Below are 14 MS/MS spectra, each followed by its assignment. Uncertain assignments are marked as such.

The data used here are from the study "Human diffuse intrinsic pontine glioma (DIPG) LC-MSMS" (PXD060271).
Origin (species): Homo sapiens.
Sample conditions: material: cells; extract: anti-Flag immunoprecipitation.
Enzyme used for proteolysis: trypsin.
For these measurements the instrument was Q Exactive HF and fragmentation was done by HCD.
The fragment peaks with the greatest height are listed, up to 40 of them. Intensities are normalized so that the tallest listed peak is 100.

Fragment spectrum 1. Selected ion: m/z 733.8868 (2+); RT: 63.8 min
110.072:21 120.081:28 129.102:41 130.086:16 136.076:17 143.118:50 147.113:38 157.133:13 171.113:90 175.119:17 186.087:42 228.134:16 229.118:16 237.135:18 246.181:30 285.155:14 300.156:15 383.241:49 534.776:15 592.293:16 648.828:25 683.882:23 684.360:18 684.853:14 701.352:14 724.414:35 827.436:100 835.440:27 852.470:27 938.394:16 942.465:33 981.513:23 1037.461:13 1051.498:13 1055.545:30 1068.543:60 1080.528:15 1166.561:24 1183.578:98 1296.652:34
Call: VALDSEQNNIHVK
Confidence: 0.99
Modified residues: none; Protein's organism: Homo sapiens; Order not fixed by the main ion series: N8-I10
Peak identities:
m/z 110.07: imm. H
m/z 129.10: y1-H2O
m/z 130.09: y1-NH3
m/z 143.12: a2
m/z 147.11: y1
m/z 171.11: b2
m/z 228.13: int(NI)
m/z 229.12: int(LD)
m/z 237.14: int(HV)
m/z 246.18: y2
m/z 300.16: int(ALD)
m/z 383.24: y3
m/z 534.78: y9++
m/z 592.29: y10++
m/z 648.83: y11++
m/z 684.36: y12++
m/z 724.41: y6
m/z 835.44: y7-NH3
m/z 852.47: y7
m/z 981.51: y8
m/z 1068.54: y9
m/z 1166.56: y10-NH3
m/z 1183.58: y10
m/z 1296.65: y11

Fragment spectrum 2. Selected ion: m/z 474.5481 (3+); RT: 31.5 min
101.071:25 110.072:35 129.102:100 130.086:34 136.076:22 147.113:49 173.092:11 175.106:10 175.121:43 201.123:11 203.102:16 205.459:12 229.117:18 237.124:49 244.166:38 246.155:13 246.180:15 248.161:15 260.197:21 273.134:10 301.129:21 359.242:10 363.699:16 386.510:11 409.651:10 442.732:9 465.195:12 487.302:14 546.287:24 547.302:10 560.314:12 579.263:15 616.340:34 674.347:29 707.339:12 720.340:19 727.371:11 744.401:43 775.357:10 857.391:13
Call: TYHYHC[Propionamide]GVQDK
Confidence: 0.75
Other contenders: something unlisted (confidence 0.25)
Peak identities:
m/z 101.07: imm. Q
m/z 110.07: imm. H
m/z 129.10: y1-H2O
m/z 130.09: y1-NH3
m/z 136.08: imm. Y
m/z 147.11: y1
m/z 237.12: a2
m/z 386.51: y9+++
m/z 546.29: y5
m/z 579.26: y9++
m/z 720.34: y6
m/z 857.39: y7

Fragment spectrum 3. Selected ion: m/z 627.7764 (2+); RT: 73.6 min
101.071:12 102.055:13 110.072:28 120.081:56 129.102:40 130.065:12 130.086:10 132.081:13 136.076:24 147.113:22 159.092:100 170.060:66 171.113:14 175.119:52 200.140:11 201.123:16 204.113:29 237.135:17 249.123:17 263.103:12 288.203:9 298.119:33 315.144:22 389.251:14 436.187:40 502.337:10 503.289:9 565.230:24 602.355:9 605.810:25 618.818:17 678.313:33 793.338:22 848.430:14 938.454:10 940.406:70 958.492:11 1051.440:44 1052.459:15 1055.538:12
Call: WQFDIEC[Propionamide]DK
Confidence: 0.75
Other contenders: something unlisted (confidence 0.25)
Peak identities:
m/z 101.07: imm. Q
m/z 102.06: imm. E
m/z 120.08: imm. F
m/z 129.10: y1-H2O
m/z 130.09: y1-NH3
m/z 147.11: y1
m/z 159.09: imm. W
m/z 263.10: int(FD)
m/z 298.12: b2-NH3
m/z 315.14: b2
m/z 436.19: y3
m/z 565.23: y4
m/z 678.31: y5
m/z 793.34: y6
m/z 940.41: y7
m/z 1051.44: y8-NH3

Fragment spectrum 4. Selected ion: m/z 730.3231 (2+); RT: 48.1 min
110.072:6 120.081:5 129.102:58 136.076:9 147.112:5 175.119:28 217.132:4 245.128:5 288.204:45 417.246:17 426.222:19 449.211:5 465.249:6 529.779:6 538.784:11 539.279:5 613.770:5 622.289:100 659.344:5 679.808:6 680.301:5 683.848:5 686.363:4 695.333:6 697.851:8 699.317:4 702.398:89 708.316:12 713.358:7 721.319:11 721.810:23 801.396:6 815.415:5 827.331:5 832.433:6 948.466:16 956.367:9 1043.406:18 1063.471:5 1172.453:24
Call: TN[Deamidated]YNDRYDEIR
Confidence: 0.99
Modified residues: deamidation on N2; Protein's organism: Homo sapiens; Order not fixed by the main ion series: Y3-D5, Y7-D8
Peak identities:
m/z 136.08: imm. Y
m/z 175.12: y1
m/z 288.20: y2
m/z 417.25: y3
m/z 426.22: y6++
m/z 613.77: y9-NH3++
m/z 622.29: y9++
m/z 679.81: y10++
m/z 695.33: y5
m/z 721.32: p-H2O++
m/z 721.81: p-NH3++
m/z 1043.41: b8
m/z 1063.47: y8-NH3
m/z 1172.45: b9

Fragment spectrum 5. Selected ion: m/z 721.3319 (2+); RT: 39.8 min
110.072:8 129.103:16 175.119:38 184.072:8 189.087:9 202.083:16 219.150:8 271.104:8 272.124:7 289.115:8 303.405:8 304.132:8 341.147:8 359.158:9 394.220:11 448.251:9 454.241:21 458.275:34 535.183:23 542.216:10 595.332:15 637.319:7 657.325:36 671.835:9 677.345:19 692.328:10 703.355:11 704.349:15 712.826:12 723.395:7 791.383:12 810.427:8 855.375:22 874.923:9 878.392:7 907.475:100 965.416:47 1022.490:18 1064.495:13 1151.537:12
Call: [Carbamidomethyl]-SGSMDPSGAHPSVR
Confidence: 0.70
Other contenders: something unlisted (confidence 0.30)
Peak identities:
m/z 110.07: imm. H
m/z 175.12: y1
m/z 184.07: b2-H2O
m/z 202.08: b2
m/z 271.10: b3-H2O
m/z 289.12: b3
m/z 454.24: y9++
m/z 458.28: y4
m/z 535.18: b5
m/z 595.33: y5
m/z 723.40: y7
m/z 810.43: y8
m/z 907.48: y9

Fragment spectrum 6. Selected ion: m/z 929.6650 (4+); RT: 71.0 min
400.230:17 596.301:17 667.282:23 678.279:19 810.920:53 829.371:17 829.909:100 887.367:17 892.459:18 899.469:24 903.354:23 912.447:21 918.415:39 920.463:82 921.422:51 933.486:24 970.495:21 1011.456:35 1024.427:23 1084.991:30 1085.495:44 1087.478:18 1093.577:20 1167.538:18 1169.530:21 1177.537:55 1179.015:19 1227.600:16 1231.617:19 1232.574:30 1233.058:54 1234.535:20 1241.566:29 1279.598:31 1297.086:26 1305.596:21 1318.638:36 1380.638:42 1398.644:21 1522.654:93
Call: NQSQGYNQWQQGQFWGQKPWSQH[Carbamidomethyl]YHQGYY
Confidence: 0.15
Other contenders: NQSQGYNQWQQGQFWGQKPWSQHYH[Carbamidomethyl]QGYY (confidence 0.15); something unlisted (confidence 0.70)
Positional isomers that this scan does not fully resolve.
Peak identities under the best match:
m/z 667.28: y5
m/z 678.28: b6
m/z 903.35: b8-NH3
m/z 918.42: y14++
m/z 1011.46: y15++
m/z 1024.43: y7
m/z 1084.99: y16++
m/z 1085.50: y16++ isotope
m/z 1177.54: y18++
m/z 1232.57: y19-H2O++
m/z 1233.06: y19-NH3++
m/z 1234.54: b10
m/z 1241.57: y19++
m/z 1297.09: y20-NH3++
m/z 1305.60: y20++
m/z 1398.64: y21++
m/z 1522.65: y11

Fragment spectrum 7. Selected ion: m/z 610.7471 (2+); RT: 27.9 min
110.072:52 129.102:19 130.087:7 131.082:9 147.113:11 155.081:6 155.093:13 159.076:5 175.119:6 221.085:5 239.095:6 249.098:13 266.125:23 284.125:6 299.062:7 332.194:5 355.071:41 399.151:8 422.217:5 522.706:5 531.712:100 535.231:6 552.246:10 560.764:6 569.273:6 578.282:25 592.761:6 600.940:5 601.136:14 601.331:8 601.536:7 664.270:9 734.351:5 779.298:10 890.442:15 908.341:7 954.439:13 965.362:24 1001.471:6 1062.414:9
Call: SAPGEDEEC[Propionamide]GR
Confidence: 0.70
Other contenders: something unlisted (confidence 0.30)
Peak identities:
m/z 131.08: a2
m/z 159.08: b2
m/z 175.12: y1
m/z 284.13: int(PGE)
m/z 399.15: int(PGED)
m/z 522.71: y9-H2O++
m/z 531.71: y9++
m/z 535.23: y4
m/z 664.27: y5
m/z 779.30: y6
m/z 908.34: y7
m/z 965.36: y8
m/z 1062.41: y9

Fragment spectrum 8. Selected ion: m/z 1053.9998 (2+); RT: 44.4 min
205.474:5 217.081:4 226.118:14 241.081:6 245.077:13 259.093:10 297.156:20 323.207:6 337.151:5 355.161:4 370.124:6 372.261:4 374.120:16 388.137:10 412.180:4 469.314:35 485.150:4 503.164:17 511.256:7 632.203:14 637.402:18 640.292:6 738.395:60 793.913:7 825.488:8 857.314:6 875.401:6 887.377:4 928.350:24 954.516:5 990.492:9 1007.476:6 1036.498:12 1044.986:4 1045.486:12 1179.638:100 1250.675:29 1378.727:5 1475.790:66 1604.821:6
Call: DEEEEPQAPQESTPAPPKK
Confidence: 0.99
Modified residues: none; Protein's organism: Homo sapiens; Order not fixed by the main ion series: D1-E2, P9-Q10, S12-T13, P14-A15, P17-K19
Peak identities:
m/z 217.08: a2
m/z 226.12: int(PQ)
m/z 241.08: int(EE-H2O)
m/z 245.08: b2
m/z 259.09: int(EE)
m/z 297.16: int(PQA)
m/z 323.21: int(PPK)
m/z 337.15: int(EPQ-H2O)
m/z 355.16: int(EPQ)
m/z 370.12: int(EEE-H2O)
m/z 372.26: y3
m/z 374.12: b3
m/z 388.14: int(EEE)
m/z 469.31: y4
m/z 485.15: b4-H2O
m/z 503.16: b4
m/z 632.20: b5
m/z 637.40: y6
m/z 640.29: int(PQESTP)
m/z 738.40: y14++
m/z 793.91: y15-H2O++
m/z 825.49: y8
m/z 857.31: b7
m/z 928.35: b8
m/z 954.52: y9
m/z 1044.99: p-H2O++
m/z 1045.49: p-NH3++
m/z 1179.64: y11
m/z 1250.68: y12
m/z 1378.73: y13
m/z 1475.79: y14
m/z 1604.82: y15

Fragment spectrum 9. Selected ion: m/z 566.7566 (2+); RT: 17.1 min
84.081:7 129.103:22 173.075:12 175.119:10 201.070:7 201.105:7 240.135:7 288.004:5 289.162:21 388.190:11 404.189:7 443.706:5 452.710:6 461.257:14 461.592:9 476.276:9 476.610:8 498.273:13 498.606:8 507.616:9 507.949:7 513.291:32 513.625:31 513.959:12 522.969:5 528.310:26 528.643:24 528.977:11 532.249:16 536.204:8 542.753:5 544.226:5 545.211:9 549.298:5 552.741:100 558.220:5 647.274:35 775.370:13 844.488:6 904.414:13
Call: unknown

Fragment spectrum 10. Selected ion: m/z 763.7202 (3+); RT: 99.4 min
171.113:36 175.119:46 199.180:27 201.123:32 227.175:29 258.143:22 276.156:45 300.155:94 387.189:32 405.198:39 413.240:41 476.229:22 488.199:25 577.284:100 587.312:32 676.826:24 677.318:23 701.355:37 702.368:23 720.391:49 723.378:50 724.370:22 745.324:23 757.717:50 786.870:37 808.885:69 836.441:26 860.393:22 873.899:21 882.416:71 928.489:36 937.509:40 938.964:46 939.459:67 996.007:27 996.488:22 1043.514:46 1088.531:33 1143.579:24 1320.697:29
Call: LGELLFPSSLAGETLGSFSGLR plus a calcium ion in place of two protons (+37.947 Da), site not determined
Confidence: 0.40
Other contenders: something unlisted (confidence 0.60)
Peak identities:
m/z 171.11: b2
m/z 175.12: y1
m/z 258.14: int(LGS)
m/z 300.16: b3
m/z 413.24: b4
m/z 723.38: y7
m/z 757.72: p-H2O+++
m/z 808.89: y16++
m/z 873.90: y17-NH3++
m/z 882.42: y17++
m/z 937.51: y9
m/z 938.96: y18++
m/z 939.46: y18++ isotope
m/z 1088.53: y21++

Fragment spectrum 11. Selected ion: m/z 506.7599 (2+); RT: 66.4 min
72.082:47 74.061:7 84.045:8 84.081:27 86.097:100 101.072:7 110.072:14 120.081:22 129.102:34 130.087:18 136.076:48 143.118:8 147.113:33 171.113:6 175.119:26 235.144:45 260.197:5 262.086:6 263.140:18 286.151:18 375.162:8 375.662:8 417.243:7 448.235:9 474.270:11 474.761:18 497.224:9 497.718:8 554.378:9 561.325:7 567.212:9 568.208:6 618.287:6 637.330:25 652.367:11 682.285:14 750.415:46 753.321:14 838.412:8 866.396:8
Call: M[Oxidation]NVLADALK + a sodium ion in place of a proton (+21.982 Da) (site open)
Confidence: 0.90
Protein's organism: Homo sapiens
Peak identities:
m/z 72.08: imm. V
m/z 84.08: imm. K-NH3
m/z 86.10: imm. L/I
m/z 129.10: y1-H2O
m/z 130.09: y1-NH3
m/z 147.11: y1
m/z 260.20: y2
m/z 262.09: b2
m/z 474.76: p-CH4SO++
m/z 618.29: b6-CH4SO
m/z 652.37: y6
m/z 682.29: b6
m/z 753.32: b7

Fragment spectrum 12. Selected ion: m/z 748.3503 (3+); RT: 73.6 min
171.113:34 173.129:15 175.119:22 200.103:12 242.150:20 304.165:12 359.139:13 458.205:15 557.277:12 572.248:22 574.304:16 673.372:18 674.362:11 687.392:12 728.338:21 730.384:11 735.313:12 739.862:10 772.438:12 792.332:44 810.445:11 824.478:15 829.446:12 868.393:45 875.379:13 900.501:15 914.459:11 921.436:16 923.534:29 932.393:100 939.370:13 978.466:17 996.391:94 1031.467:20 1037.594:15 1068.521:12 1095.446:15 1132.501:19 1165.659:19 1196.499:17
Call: VAAQGFVVGAM[Oxidation]TVGMGYSM[Dioxidation]YR
Confidence: 0.40
Other contenders: VAAQGFVVGAM[Oxidation]TVGM[Dioxidation]GYSMYR (confidence 0.35); VAAQGFVVGAMTVGM[Dioxidation]GYSM[Oxidation]YR (confidence 0.10); something unlisted (confidence 0.15)
Positional isomers that this scan does not fully resolve.
Protein's organism: Homo sapiens
Peak identities under the best match:
m/z 171.11: b2
m/z 175.12: y1
m/z 242.15: b3
m/z 304.17: int(GFV)
m/z 557.28: b6-NH3
m/z 574.30: b6
m/z 673.37: b7
m/z 772.44: b8
m/z 829.45: b9
m/z 900.50: b10
m/z 939.37: y7
m/z 996.39: y8
m/z 1095.45: y9
m/z 1196.50: y10

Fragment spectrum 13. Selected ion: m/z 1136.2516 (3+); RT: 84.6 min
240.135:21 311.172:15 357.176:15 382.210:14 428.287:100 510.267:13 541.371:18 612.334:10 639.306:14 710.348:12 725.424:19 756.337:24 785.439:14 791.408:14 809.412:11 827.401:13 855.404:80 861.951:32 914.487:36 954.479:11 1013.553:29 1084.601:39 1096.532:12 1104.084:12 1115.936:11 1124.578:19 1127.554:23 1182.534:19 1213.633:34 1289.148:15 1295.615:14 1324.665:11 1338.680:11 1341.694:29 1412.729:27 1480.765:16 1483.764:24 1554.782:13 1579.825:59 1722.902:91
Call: unassigned

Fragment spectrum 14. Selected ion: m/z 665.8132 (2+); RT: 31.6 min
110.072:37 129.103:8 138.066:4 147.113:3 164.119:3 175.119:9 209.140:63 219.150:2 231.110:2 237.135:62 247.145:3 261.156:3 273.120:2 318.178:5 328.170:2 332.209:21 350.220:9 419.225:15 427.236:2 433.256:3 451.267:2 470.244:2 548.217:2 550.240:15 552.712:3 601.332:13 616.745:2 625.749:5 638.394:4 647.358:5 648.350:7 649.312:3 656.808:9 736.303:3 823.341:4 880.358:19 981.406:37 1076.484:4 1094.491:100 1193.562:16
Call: HVLTGSADNSC[Propionamide]R
Confidence: 0.70
Other contenders: something unlisted (confidence 0.30)
Peak identities:
m/z 110.07: imm. H
m/z 175.12: y1
m/z 209.14: a2
m/z 237.14: b2
m/z 332.21: b3-H2O
m/z 350.22: b3
m/z 433.26: b4-H2O
m/z 451.27: b4
m/z 550.24: y4
m/z 648.35: b7-H2O
m/z 656.81: p-H2O++
m/z 736.30: y6
m/z 823.34: y7
m/z 880.36: y8
m/z 981.41: y9
m/z 1076.48: y10-H2O
m/z 1094.49: y10
m/z 1193.56: y11